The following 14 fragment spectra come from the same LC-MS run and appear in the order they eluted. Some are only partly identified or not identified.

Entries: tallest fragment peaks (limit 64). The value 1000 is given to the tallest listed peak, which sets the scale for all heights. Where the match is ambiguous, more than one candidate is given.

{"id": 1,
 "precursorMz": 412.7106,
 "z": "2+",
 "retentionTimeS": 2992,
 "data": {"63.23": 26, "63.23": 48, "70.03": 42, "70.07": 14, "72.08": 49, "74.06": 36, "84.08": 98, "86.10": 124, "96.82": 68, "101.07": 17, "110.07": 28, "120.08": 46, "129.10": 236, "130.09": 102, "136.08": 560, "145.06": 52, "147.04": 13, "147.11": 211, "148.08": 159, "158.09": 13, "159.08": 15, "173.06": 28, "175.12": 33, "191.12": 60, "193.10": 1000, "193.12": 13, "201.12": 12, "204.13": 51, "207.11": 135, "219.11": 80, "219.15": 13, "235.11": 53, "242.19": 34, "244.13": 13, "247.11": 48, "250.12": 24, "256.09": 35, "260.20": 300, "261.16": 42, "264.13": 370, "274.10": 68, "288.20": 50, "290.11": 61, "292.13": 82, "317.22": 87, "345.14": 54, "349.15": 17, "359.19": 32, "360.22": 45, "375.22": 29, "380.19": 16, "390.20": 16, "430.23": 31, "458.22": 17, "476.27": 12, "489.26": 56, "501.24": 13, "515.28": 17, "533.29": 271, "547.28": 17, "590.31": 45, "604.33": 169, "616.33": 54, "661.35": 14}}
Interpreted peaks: y1 +K at 147.11; y2 +I at 260.20; y3 +D at 375.22; y4 +T at 476.27; y5 +G at 533.29; y6 +A at 604.33; b2 +(cam)-YA at 292.13; b3 +G at 349.15; y1-H2O at 129.10; y1-NH3 at 130.09; y2-H2O at 242.19; y5-H2O at 515.28; a1 at 193.10; a2 at 264.13; int. GT at 159.08; int. GTD-H2O at 256.09; int. GTD at 274.10; int. AGTD at 345.14; immonium T at 74.06; immonium K-NH3 at 84.08; immonium L/I at 86.10; immonium Y at 136.08
Putative peptide: (cam)-YAGTDIK
Match confidence: 0.70
Next best: something else (0.30)
Measured neutral mass: 823.407 Da

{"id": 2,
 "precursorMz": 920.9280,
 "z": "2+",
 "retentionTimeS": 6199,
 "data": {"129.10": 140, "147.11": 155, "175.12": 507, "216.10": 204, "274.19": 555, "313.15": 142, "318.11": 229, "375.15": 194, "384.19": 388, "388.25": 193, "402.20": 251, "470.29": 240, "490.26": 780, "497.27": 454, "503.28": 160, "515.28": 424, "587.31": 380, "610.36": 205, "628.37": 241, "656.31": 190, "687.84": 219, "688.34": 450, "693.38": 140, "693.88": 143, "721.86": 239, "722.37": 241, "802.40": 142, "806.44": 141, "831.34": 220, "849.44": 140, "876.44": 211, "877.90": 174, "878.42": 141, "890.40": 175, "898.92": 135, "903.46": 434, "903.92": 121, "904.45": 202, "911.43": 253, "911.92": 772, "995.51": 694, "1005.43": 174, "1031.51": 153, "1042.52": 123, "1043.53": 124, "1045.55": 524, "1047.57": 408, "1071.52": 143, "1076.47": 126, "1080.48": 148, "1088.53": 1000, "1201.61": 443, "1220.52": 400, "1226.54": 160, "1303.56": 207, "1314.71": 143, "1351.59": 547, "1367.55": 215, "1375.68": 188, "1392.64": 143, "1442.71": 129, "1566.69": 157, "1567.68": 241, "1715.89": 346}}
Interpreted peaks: y1 +R at 175.12; y2 +V at 274.19; y4 +SE at 490.26; b9 at 1080.48; b12 +VGN(deam) at 1351.59; b14 +SE at 1567.68; y10-H2O at 1042.52; p-H2O^2 at 911.92; y10-H2O isotope at 1043.53
Putative peptide: REC(cam)YATLGEVGN(deam)SEVR
Match confidence: 0.80
Next best: something else (0.20)
Measured neutral mass: 1839.841 Da

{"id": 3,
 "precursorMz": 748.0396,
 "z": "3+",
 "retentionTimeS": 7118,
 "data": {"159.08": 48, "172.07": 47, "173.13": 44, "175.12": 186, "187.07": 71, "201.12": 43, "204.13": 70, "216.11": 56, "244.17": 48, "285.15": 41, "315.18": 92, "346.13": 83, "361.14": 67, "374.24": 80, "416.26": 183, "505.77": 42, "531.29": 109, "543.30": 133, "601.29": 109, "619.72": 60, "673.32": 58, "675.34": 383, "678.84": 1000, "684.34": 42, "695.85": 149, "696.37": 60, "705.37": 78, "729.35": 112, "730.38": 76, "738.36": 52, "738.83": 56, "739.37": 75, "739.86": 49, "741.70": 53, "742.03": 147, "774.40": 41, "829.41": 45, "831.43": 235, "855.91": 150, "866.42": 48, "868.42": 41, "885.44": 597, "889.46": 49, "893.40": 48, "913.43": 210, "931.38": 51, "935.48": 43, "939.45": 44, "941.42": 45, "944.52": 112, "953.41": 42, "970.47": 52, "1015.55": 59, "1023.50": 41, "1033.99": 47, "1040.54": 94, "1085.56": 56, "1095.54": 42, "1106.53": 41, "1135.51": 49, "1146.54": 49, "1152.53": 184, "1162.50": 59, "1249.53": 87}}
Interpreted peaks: y1 +R at 175.12; y3 +LQ at 416.26; y4 +D at 531.29; y9 at 1040.54; y11^2 +C(cam)R at 678.84; b8 at 885.44; b10^2 +C(cam)R at 601.29; b15^2 at 855.91; b16^2 +D at 913.43; b18^2 +LQ at 1033.99; y9-NH3 at 1023.50; b8-NH3 at 868.42; p-H2O^3 at 741.70; p-NH3^3 at 742.03; int. IS-CO at 173.13; int. IS at 201.12; int. QGV at 285.15
Putative peptide: RSEQGVLDC(cam)RPISPDDLQR via the M+1 peak
Match confidence: 0.90
Formula: C91H153N31O33S
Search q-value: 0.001
Measured neutral mass: 2241.097 Da (M+1 peak)
Order not shown by the fragments: R1-D8, C9-R10, P11-D15, L17-Q18

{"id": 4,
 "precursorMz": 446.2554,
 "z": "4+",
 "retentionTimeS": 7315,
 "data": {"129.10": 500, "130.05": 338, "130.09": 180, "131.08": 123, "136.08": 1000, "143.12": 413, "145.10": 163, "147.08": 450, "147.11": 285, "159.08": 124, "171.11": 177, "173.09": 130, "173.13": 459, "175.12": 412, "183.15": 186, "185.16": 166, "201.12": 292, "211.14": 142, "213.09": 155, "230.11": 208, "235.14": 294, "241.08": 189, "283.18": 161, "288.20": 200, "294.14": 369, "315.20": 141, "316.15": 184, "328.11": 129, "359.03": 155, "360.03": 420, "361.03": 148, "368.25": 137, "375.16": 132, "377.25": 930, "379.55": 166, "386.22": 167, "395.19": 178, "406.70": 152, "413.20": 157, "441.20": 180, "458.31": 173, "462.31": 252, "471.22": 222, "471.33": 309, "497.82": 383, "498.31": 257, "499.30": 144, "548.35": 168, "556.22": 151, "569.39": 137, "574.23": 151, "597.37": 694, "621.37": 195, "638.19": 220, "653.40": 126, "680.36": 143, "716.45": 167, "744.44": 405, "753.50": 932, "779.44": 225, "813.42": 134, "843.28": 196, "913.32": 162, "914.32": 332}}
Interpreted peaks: y1 +K at 147.11; y4 +PVK at 471.33; y6 +PK(cam) at 753.50; y6^2 at 377.25; y8^2 +GI at 462.31; y9^2 +A at 497.82; y10^2 +T at 548.35; b5 at 574.23; y1-H2O at 129.10; y1-NH3 at 130.09; y12-H2O^2 at 653.40; b2-H2O at 241.08; b3-H2O at 328.11; b4-H2O at 441.20; b5-H2O at 556.22; int. TAG at 230.11; int. SID at 316.15
Putative peptide: EESIDLTAGIPK(cam)PVKK
Match confidence: 0.35
Next best: something else (0.65)
Measured neutral mass: 1780.992 Da

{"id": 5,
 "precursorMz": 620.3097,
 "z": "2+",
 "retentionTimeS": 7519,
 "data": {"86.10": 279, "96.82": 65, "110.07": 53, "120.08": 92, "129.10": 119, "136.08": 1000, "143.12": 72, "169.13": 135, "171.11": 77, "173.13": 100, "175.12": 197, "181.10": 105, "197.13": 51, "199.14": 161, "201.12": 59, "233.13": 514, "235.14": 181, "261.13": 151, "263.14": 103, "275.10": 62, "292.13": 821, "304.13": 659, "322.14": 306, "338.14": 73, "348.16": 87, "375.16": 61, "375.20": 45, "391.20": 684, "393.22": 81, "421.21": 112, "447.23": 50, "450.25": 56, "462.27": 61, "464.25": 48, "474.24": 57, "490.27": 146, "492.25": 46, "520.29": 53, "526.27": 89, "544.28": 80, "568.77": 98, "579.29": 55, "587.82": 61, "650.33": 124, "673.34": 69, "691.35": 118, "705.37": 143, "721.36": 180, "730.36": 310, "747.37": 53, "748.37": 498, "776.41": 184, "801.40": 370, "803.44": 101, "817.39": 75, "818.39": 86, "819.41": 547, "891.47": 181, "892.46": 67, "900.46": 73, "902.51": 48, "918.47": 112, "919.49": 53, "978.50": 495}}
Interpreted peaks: y1 +R at 175.12; y4 +GFA at 450.25; y5 +E at 579.29; y6 +A at 650.33; y7 +A at 721.36; y9 +GL at 891.47; y10 +S at 978.50; b2 +M(ox)I at 261.13; b3 +S at 348.16; b2-CH4SO at 197.13; a2 at 233.13; p-CH4SO^2 at 587.82; immonium L/I at 86.10; immonium F at 120.08
Putative peptide: M(ox)ISGLAAEGFAR via the M+1 peak
Match confidence: 0.90
Formula: C53H87N15O17S
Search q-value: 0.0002
Measured neutral mass: 1238.605 Da (M+1 peak)
Order not shown by the fragments: M1-I2, G4-L5, G9-A11

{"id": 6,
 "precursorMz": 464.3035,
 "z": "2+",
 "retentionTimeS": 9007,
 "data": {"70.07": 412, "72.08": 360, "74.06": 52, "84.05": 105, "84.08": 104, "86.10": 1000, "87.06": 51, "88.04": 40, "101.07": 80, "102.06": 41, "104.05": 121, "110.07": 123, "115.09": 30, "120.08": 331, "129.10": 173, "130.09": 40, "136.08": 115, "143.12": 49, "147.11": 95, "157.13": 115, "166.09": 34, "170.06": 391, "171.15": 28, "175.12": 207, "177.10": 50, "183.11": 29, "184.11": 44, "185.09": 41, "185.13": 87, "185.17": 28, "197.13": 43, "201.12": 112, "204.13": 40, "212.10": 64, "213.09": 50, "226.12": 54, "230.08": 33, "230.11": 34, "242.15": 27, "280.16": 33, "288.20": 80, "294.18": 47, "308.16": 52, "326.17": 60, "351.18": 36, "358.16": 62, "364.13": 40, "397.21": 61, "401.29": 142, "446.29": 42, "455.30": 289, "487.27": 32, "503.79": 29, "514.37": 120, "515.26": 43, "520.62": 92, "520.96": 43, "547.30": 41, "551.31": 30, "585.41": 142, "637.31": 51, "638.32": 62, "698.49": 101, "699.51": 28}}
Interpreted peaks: y1 +R at 175.12; y2 +L at 288.20; y3 +L at 401.29; y4 +I at 514.37; y5 +A at 585.41; y6 +L at 698.49; b2 +QT at 230.11; b2-H2O at 212.10; b2-NH3 at 213.09; b3-NH3 at 326.17; b4-NH3 at 397.21; a1 at 101.07; p-H2O^2 at 455.30; immonium T at 74.06; immonium Q-NH3 at 84.05; immonium L/I at 86.10
Putative peptide: QTLAILLR
Match confidence: 0.99
Formula: C42H78N12O11
Mass error: +1.2 ppm
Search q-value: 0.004
Measured neutral mass: 926.592 Da
Order not shown by the fragments: Q1-T2

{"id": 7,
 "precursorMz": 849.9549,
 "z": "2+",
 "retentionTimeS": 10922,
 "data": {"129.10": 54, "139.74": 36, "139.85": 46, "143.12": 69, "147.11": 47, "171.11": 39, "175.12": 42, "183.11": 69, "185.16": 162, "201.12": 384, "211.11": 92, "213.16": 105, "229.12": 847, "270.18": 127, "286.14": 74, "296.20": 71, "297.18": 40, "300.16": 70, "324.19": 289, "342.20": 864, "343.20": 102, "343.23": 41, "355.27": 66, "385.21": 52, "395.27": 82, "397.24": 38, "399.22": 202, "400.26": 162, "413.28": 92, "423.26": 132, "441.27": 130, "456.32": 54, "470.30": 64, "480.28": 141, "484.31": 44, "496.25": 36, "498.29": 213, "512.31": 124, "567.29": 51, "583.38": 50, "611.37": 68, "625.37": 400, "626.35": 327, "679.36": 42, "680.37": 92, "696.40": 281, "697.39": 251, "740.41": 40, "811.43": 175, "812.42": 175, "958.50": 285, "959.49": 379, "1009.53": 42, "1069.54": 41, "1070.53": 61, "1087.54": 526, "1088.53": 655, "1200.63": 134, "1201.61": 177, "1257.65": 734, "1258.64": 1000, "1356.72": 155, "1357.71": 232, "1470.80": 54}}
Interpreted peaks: y1 +K at 147.11; y3 +PV at 343.23; y4 +G at 400.26; y6 +PQ(deam) at 626.35; y7 +A at 697.39; y8 +D at 812.42; y9 +F at 959.49; y10 +E at 1088.53; y11 +I at 1201.61; y12 +G at 1258.64; y13 +V at 1357.71; y13^2 at 679.36; y14 +L at 1470.80; b2 +EV at 229.12; b3 +L at 342.20; b4 +V at 441.27; b5 +G at 498.29; b6 +I at 611.37; b7 +E at 740.41; y1-H2O at 129.10; y7-NH3 at 680.37; y10-H2O at 1070.53; b2-H2O at 211.11; b3-H2O at 324.19; b4-H2O at 423.26; b5-H2O at 480.28; a2 at 201.12; a4 at 413.28; a5 at 470.30; a6 at 583.38; int. GI-CO at 143.12; int. GI at 171.11; int. VL-CO at 185.16; int. VL at 213.16; int. LVG at 270.18; int. GIE at 300.16; int. VGIE at 399.22
Putative peptide: EVLVGIEFDAPQ(deam)GPVK
Match confidence: 0.90
Formula: C78H123N17O25
Mass error: +4.5 ppm
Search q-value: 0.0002
Measured neutral mass: 1697.895 Da
Order not shown by the fragments: E1-V2, P11-Q12, P14-V15

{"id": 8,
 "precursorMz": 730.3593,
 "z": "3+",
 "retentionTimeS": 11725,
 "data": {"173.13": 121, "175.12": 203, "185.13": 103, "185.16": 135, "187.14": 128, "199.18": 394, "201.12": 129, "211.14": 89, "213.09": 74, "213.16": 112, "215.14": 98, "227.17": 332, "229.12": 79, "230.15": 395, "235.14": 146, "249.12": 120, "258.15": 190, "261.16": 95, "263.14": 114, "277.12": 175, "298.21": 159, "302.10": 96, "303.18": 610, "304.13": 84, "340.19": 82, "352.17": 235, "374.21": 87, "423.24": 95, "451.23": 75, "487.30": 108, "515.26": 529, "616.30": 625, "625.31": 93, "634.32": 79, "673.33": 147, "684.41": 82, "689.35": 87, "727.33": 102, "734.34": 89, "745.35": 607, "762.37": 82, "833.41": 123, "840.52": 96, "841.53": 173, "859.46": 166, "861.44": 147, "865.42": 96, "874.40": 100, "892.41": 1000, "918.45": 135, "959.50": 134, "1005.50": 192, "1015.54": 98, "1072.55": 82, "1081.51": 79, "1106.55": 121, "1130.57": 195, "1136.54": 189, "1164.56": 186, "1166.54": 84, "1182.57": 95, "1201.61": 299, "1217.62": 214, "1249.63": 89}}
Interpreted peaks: y1 +R at 175.12; y2 +Q at 303.18; y4 +PD at 515.26; y5 +T at 616.30; y6 +E at 745.35; y7 +F at 892.41; y8 +I at 1005.50; y9 +T at 1106.55; b2 +LL at 227.17; b3 +A at 298.21; b7 at 762.37; b8 +V at 861.44; b9 +G at 918.45; b10 +Y at 1081.51; b11 +T at 1182.57; y6-H2O at 727.33; y7-H2O at 874.40; b11-H2O at 1164.56; a2 at 199.18; int. LA at 185.13; int. TI-CO at 187.14; int. PD at 213.09; int. TI at 215.14; int. FE-CO at 249.12; int. FE at 277.12; int. GED at 302.10
Putative peptide: LLAYGEDVGYTIFETPDQR via the M+2 peak
Match confidence: 0.99
Formula: C99H147N23O33
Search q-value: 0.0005
Measured neutral mass: 2188.056 Da (M+2 peak)
Order not shown by the fragments: Y4-D7, P16-D17

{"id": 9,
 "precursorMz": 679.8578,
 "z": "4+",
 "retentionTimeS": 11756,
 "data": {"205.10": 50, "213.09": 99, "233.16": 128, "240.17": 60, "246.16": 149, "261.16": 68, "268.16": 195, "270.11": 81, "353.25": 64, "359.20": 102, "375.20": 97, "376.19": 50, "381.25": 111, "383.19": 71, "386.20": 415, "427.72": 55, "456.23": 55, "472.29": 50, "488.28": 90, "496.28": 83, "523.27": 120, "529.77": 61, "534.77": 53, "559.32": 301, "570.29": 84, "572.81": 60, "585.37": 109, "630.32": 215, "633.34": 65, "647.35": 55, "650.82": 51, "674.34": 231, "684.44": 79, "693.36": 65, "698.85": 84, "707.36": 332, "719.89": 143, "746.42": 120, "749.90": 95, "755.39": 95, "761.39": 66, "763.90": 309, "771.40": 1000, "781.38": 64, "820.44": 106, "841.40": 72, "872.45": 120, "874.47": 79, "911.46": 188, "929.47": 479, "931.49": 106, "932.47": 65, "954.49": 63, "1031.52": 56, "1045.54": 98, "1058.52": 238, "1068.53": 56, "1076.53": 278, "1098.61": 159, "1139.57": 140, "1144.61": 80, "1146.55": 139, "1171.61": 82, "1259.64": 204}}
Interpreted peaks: y2 +AR at 246.16; y3 +E at 375.20; y4 +I at 488.28; y5 +A at 559.32; y6 +D at 674.34; y7 +P at 771.40; y7^2 at 386.20; y8 +T at 872.45; y9 +G at 929.47; y10 +F at 1076.53; b6 at 647.35; b7 +V at 746.42; b8 +Q at 874.47; b10 +GN at 1045.54; b10^2 at 523.27; b11 +V at 1144.61; b11^2 at 572.81; b12 +D at 1259.64; b12^2 at 630.32; b14^2 +PG at 707.36; b15^2 +L at 763.90; b16^2 +L at 820.44; y8-H2O^2 at 427.72; y9-H2O at 911.46; y9-H2O^2 at 456.23; y10-H2O at 1058.52; y10-H2O^2 at 529.77; y11-H2O at 1171.61; y14-H2O^2 at 719.89; b14-NH3^2 at 698.85; b15-NH3^2 at 755.39; int. FG at 205.10; int. DP at 213.09; int. LF-CO at 233.16; int. LF at 261.16; int. PGL at 268.16; int. DPG at 270.11; int. PGLL at 381.25; int. DPGL at 383.19; int. PEHIGV at 633.34
Putative peptide: LPEHIGVQGNVDPGLLFGTPDAIEAR via the M+1 peak
Match confidence: 0.99
Formula: C121H191N33O38
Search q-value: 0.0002
Measured neutral mass: 2715.402 Da (M+1 peak)
Order not shown by the fragments: L1-G6, G9-N10, P13-G14, A25-R26

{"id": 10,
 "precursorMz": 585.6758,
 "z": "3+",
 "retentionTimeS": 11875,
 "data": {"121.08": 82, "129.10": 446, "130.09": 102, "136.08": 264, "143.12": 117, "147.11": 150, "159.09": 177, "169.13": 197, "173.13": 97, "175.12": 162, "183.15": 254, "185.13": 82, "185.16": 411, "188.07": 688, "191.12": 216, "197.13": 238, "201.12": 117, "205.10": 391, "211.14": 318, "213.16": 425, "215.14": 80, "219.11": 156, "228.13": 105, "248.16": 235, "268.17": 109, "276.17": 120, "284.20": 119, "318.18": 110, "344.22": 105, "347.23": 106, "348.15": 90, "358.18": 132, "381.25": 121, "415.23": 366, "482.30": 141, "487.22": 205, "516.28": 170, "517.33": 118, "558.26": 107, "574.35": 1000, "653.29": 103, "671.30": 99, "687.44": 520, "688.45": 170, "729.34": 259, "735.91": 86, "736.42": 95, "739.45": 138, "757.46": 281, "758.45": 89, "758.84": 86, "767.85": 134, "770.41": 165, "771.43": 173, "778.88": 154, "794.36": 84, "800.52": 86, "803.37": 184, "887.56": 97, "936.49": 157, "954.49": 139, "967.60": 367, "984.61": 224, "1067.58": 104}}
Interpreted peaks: y1 +K at 147.11; y2 +T at 248.16; y3 +V at 347.23; y5 +GI at 517.33; y6 +G at 574.35; y7 +L at 687.44; y7^2 at 344.22; y8 +I at 800.52; y9 +S at 887.56; y10 +P at 984.61; y14^2 at 735.91; y15^2 +A at 771.43; b2 +VL at 213.16; b3 +A at 284.20; b4 +P at 381.25; b7 +LM(ox)E at 770.41; b9 +PS at 954.49; b10 +I at 1067.58; y1-H2O at 129.10; y1-NH3 at 130.09; b9-H2O at 936.49; a2 at 185.16; int. LGG at 228.13; int. PLM(ox) at 358.18; int. PLM(ox)E at 487.22; int. PLM(ox)EPS at 671.30
Putative peptide: VLAPLM(ox)EPSILGGIVTK via the M+1 peak
Match confidence: 0.95
Formula: C80H140N18O23S
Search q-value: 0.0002
Measured neutral mass: 1754.006 Da (M+1 peak)
Order not shown by the fragments: V1-L2, L5-E7, G13-I14

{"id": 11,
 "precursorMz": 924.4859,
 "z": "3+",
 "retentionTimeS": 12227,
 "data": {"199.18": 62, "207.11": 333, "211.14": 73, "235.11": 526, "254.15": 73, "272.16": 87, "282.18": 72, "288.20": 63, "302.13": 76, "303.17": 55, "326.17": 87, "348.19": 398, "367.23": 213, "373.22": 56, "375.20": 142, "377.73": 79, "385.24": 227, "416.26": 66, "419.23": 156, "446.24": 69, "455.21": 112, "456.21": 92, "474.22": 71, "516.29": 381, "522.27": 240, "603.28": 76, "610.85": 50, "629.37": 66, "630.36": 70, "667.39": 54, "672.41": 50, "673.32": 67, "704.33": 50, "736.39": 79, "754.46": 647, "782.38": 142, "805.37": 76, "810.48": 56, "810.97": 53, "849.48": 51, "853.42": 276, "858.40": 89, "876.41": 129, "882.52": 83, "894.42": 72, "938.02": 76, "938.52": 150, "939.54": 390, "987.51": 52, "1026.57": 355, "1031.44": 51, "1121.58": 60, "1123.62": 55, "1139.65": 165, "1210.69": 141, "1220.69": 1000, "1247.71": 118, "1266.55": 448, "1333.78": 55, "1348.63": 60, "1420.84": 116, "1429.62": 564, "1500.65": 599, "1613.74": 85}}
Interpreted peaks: y2 +IR at 288.20; y3 +Q at 416.26; y6 +PQL at 754.46; y6^2 at 377.73; y7 +Q at 882.52; y8 +G at 939.54; y9 +S at 1026.57; y10 +L at 1139.65; y11 +A at 1210.69; y13 +PI at 1420.84; y17^2 at 938.02; b3 +SDV at 302.13; b5 +AT at 474.22; b9 at 894.42; b13 at 1348.63; b5-H2O at 456.21; b6-H2O at 603.28; b7-H2O at 704.33; b8-H2O at 805.37; b9-H2O at 876.41; int. VAT-H2O at 254.15; int. VAT at 272.16; int. APL at 282.18; int. PLD at 326.17; int. IALS at 385.24; int. VATF at 419.23; int. PLDE at 455.21; y17^2 isotope at 938.52
Putative peptide: SDVATFTTAPLDEPIALSGQPQLQIR via the M+3 peak
Match confidence: 0.90
Formula: C122H198N32O41
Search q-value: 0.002
Measured neutral mass: 2770.436 Da (M+3 peak)
Order not shown by the fragments: S1-V3, A4-T5, F6-A9, P10-E13, P14-I15, P21-L23, I25-R26

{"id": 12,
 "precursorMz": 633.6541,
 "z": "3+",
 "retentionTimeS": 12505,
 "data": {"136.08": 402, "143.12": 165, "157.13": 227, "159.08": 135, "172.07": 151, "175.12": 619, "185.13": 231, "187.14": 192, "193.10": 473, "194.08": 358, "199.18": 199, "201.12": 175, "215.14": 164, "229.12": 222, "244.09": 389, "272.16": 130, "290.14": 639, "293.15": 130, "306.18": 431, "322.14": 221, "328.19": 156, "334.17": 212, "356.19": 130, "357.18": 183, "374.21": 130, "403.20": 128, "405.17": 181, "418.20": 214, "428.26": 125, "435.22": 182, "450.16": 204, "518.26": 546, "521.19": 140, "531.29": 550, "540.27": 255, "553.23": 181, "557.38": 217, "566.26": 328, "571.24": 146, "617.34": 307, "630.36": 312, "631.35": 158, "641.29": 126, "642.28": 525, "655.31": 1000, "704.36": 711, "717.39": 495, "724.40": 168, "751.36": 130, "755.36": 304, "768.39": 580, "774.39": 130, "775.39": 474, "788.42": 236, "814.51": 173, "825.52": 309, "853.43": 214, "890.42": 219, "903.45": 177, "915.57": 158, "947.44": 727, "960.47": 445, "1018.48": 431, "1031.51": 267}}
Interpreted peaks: y1 +R at 175.12; y2 +D at 290.14; y3 +D at 405.17; y4 +L at 518.26; y6 +SV at 704.36; y7 +A at 775.39; y8 +D at 890.42; y9 +G at 947.44; y10 +A at 1018.48; b2 +(cam)-YI at 334.17; b5 +SYA at 655.31; b6 +L at 768.39; y15-H2O^2 at 774.39; b3-H2O at 403.20; b4-H2O at 566.26; a1 at 193.10; a2 at 306.18; int. AL-CO at 157.13; int. AS at 159.08; int. AL at 185.13; int. IS at 201.12; int. LD at 229.12; int. AGD at 244.09; int. SYA at 322.14; int. VLD at 328.19; int. LAGD at 357.18; int. ISYA at 435.22; immonium Y at 136.08
Putative peptide: (cam)-YISYALLAGDASVLDDR
Match confidence: 0.70
Next best: something else (0.30)
Measured neutral mass: 1897.940 Da

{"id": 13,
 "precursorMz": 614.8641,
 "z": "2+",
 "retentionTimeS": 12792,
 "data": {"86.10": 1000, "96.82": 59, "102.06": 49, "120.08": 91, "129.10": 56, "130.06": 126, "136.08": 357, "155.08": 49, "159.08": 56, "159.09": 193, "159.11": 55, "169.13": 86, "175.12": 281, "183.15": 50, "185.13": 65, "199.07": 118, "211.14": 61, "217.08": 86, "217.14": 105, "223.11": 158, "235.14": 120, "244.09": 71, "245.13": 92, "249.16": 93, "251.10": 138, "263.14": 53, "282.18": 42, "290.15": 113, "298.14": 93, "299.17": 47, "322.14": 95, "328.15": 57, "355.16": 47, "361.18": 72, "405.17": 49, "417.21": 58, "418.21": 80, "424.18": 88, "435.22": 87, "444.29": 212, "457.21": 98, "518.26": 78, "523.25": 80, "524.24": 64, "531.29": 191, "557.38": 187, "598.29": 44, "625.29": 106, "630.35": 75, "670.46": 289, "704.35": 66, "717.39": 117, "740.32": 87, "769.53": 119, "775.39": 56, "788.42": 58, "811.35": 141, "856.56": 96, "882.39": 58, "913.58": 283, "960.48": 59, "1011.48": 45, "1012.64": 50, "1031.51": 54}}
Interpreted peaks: y1 +R at 175.12; y4 +GVL at 444.29; y5 +L at 557.38; y6 +L at 670.46; y7 +V at 769.53; y8 +S at 856.56; y9 +G at 913.58; y10 +V at 1012.64; b2 +ES at 217.08; b2-H2O at 199.07; b3-H2O at 298.14; b4-H2O at 355.16; a1 at 102.06; immonium L/I at 86.10
Putative peptide: ESVGSVLLGVLR
Match confidence: 0.99
Formula: C54H97N15O17
Mass error: -4.1 ppm
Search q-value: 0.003
Measured neutral mass: 1227.714 Da
Order not shown by the fragments: E1-S2, G9-L11

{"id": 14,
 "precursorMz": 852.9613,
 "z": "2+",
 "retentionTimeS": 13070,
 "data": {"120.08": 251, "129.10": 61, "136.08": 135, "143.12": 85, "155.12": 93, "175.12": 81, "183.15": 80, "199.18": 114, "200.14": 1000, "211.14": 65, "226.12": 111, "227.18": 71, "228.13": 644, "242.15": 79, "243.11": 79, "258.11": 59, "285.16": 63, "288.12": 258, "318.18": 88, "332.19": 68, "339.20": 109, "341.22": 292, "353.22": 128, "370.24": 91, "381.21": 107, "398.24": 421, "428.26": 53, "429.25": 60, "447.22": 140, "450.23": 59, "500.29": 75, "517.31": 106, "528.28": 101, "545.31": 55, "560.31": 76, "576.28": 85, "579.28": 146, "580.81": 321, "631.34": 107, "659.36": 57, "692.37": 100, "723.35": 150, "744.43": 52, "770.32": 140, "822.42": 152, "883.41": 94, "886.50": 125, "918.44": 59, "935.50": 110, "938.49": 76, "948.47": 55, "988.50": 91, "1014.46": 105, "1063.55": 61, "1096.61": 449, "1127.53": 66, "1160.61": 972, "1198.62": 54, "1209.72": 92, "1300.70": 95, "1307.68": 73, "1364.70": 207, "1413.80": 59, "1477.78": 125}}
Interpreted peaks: y5 at 429.25; y6 +M(ox) at 576.28; y7 +F at 723.35; y8 +V at 822.42; y9 +I at 935.50; y10 +Q at 1063.55; y11 +P at 1160.61; y11^2 at 580.81; y12 +F at 1307.68; y13 +G at 1364.70; y14 +L at 1477.78; b2 +(cam)-GI at 228.13; b3 +L at 341.22; b4 +G at 398.24; b5 +F at 545.31; y1-H2O at 129.10; y11-CH4SO at 1096.61; y13-CH4SO at 1300.70; a2 at 200.14; a4 at 370.24; a5 at 517.31; int. IL-CO at 199.18; int. PQ at 226.12; int. IL at 227.18; int. QI at 242.15; int. LGF at 318.18; int. PQI at 339.20; immonium F at 120.08
Putative peptide: (cam)-GILGFPQIVFM(ox)GGPAK
Match confidence: 0.70
Next best: something else (0.30)
Measured neutral mass: 1703.908 Da

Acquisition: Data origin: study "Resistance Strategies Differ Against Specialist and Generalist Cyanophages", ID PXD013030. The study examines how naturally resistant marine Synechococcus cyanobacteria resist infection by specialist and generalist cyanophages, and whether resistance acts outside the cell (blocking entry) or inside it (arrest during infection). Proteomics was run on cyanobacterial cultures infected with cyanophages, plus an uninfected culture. Cleaved with trypsin. Instrument = Q Exactive; fragmentation = HCD.